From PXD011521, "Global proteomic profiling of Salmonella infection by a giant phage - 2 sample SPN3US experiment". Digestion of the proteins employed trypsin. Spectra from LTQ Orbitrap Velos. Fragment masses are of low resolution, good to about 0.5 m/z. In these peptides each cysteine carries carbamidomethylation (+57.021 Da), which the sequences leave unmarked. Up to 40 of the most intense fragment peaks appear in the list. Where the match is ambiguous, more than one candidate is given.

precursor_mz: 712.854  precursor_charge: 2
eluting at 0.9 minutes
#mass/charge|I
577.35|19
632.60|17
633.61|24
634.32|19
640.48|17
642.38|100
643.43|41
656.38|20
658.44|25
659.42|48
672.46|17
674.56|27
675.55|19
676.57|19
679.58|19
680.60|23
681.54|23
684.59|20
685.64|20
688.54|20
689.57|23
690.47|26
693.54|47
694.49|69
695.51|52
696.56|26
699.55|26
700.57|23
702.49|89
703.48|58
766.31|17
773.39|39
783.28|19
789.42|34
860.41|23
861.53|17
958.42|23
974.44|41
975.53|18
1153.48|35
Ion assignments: no assignments
Ranking: not identified